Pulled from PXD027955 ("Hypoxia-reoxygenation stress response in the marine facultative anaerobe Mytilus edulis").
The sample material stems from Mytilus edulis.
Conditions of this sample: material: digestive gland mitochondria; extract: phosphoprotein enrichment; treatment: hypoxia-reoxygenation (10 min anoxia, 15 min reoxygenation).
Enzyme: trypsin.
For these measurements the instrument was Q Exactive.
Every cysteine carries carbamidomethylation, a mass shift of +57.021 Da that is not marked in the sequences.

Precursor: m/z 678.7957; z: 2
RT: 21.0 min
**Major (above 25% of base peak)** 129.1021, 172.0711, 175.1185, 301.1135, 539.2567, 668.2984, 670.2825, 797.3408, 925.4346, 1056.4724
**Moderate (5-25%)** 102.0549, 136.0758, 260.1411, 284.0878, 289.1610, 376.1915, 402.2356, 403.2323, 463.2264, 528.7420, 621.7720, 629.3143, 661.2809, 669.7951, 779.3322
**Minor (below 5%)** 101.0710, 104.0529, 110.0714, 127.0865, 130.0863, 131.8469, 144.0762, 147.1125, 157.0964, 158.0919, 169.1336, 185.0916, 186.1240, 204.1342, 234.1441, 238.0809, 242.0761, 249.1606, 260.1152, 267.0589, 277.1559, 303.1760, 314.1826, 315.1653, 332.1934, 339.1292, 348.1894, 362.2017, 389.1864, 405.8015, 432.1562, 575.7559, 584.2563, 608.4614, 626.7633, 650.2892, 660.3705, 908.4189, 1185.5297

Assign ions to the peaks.
y1 +R at 175.1185, y3 +GG at 289.1610, y4 +S at 376.1915, y5 +Y at 539.2567, y6 +E at 668.2984, y7 +E at 797.3408, y8 +K at 925.4346, y8(2+) at 463.2264, y9 +M at 1056.4724, y9(2+) at 528.7420, y11(2+) +GE at 621.7720, b2 +NG at 172.0711, b3 +E at 301.1135, b4 +M at 432.1562, y1-17 at 158.0919, y6-18 at 650.2892, y7-18 at 779.3322, y10-18(2+) at 584.2563, b3-17 at 284.0878, a2 at 144.0762, precursor-18(2+) at 669.7951, precursor-17(2+) at 670.2825, internal MK at 260.1411, internal EMK at 389.1864, imm. E at 102.0549, imm. M at 104.0529, imm. Y at 136.0758

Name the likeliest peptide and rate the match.
  NGEMKEEYSGGR (confidence 0.99)

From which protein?
TXNDC5 (MEDL_68026, A0A8S3VG93), residues 253 to 264; number of other genes with the same peptide: 1.

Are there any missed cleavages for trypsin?
The enzyme failed to cut after K5, giving a count of 1.

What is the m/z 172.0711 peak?
Assignment for m/z 172.0711: b2, i.e. the first 2 residues (NG), charge 1+.

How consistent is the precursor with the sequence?
-0.5 ppm, based on a calculated m/z of 678.7961.